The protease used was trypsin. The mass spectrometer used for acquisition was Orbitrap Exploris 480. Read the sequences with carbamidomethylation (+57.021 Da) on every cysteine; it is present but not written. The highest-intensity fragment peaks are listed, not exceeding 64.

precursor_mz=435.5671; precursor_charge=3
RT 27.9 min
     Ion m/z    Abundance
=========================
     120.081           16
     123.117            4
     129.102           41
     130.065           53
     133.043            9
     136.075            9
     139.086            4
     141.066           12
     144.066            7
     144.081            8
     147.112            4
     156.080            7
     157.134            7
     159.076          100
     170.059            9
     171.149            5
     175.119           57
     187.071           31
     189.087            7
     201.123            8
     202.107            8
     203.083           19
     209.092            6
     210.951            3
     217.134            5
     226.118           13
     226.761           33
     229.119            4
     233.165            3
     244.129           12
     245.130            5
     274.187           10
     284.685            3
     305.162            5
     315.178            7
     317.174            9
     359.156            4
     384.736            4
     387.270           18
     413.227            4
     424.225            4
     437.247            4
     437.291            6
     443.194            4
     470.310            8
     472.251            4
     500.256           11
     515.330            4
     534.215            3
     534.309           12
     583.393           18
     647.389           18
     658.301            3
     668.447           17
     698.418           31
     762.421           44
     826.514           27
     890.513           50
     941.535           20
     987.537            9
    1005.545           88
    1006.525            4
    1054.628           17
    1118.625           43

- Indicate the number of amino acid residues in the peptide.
  It has 11 residues.

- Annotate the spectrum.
  y1 (175.119) | y2 (274.187) | y3 (387.270) | y4 (534.309) | y5 (647.389) | y6 (762.421) | y7 (890.513) | y8 (1005.545) | y9 (1118.625) | b2 (187.071) | b6 (658.301) | y4-CH4SO (470.310) | y5-CH4SO (583.393) | y6-CH4SO (698.418) | y7-CH4SO (826.514) | y7-NH3++ (437.247) | y8-CH4SO (941.535) | y8-H2O (987.537) | y9-CH4SO (1054.628) | a2 (159.076) | internal LD-CO (201.123) | internal LD (229.119) | internal DK (244.129) | internal DKD (359.156)

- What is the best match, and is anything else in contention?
  DALDKDLM(ox)LVR (confidence 0.99)

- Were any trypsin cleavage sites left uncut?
  Count: 1. Location: after K5.